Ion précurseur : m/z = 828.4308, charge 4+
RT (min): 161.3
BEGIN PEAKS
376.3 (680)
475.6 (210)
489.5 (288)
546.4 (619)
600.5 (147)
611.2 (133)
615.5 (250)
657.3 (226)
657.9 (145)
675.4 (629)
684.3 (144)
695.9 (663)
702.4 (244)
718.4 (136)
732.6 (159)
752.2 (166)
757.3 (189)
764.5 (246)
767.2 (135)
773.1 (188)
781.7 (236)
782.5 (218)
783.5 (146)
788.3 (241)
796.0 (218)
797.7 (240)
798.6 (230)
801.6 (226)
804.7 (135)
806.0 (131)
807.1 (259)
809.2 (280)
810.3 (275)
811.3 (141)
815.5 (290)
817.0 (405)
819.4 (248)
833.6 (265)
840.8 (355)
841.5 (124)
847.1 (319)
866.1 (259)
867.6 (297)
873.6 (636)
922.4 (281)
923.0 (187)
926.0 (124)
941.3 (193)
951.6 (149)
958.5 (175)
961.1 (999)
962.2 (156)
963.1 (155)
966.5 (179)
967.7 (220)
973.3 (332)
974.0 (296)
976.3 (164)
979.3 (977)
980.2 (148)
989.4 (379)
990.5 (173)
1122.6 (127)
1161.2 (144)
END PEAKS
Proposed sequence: [+229.1629]-SGAAVSMPGMM[+15.9949]DTVLNLGLN[+0.9840]DTTIEGLK[+229.1629]
ID confidence: about even
Runners-up: [+229.1629]-SGAAVSMPGM[+15.9949]MDTVLNLGLN[+0.9840]DTTIEGLK[+229.1629] - about even; [+229.1629]-SGAAVSM[+15.9949]PGMMDTVLNLGLN[+0.9840]DTTIEGLK[+229.1629] - less likely
From protein: Pyruvate, phosphate dikinase (PPDK, A0SNX6)
Residues: 88-115
Taxon: Paratrimastix pyriformis
Neutral mass: 3309.694 Da
Fragment annotation under the best match: 961.1 b17++ | 376.3 y1 | 695.9 y11++ | 675.4 y4 | 546.4 y3 | 989.4 b18++ | 815.5 b7-H2O | 489.5 y2 | 833.6 b7 | 866.1 y14++ | 615.5 b5 | 702.4 b6 | 966.5 y16++ | 1161.2 b21++

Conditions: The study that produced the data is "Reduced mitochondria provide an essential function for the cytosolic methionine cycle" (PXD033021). The sample was obtained from Paratrimastix pyriformis. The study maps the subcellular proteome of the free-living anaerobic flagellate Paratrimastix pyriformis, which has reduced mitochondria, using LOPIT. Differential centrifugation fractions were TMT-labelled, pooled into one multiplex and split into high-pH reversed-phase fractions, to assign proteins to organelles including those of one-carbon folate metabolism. Experimental condition: material: cells; tmt channels: differential centrifugation subcellular fractions (LOPIT). The digestion used trypsin. The instrument in this experiment was Orbitrap Fusion; ions were fragmented by CID. Expect fragment mass errors of up to 0.5 m/z.